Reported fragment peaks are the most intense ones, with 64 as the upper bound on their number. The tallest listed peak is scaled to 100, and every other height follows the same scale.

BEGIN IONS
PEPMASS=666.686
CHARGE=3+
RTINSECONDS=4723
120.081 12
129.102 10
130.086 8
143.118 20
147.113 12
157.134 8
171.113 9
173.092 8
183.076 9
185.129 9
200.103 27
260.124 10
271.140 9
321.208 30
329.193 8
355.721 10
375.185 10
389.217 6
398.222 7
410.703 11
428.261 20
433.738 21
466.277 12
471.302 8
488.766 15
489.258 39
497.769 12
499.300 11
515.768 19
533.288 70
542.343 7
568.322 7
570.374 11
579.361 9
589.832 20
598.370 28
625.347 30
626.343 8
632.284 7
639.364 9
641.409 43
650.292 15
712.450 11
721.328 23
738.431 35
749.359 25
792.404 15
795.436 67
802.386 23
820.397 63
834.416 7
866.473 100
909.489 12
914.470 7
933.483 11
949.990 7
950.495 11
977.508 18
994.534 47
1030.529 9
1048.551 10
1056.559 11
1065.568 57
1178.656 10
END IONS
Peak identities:
y1-H2O+ 129.102
y1-NH3+ 130.086
a2+ 143.118
y1+ 147.113
int(AI-CO) 157.134
b2+ 171.113
int(AT) 173.092
int(AI) 185.129
int(AQ) 200.103
int(AQA) 271.140
int(ATR) 329.193
b7++ 375.185
y6-H2O++ 389.217
y6++ 398.222
b8++ 410.703
b4+ 428.261
y7++ 433.738
y3+ 466.277
y8-H2O++ 488.766
y8-NH3++ 489.258
y8++ 497.769
y9++ 533.288
a6+ 570.374
y4+ 579.361
y10++ 589.832
b6+ 598.370
y11++ 625.347
b7+ 749.359
a8+ 792.404
y6+ 795.436
b8-H2O+ 802.386
b8+ 820.397
y7+ 866.473
y16++ 914.470
b9+ 933.483
y17++ 949.990
y17++ isotope 950.495
y8-NH3+ 977.508
y8+ 994.534
y9-NH3+ 1048.551
y9+ 1065.568
y10+ 1178.656
Interpretation: VATRGLC[+47.9847]AIAQAESLRYK
Est. probability: 0.90
PTMs: trioxidation on C7
Matched intensity: 75%
Bonds covered: 13 of 17
Precursor neutral mass: 1997.036 Da

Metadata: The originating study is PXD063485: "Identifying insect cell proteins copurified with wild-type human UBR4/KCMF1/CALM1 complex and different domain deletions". The sample analysed here came from Trichoplusia ni. Digestion protease: trypsin. The peptide ions were fragmented by HCD; the mass spectrometer was Orbitrap Exploris 480.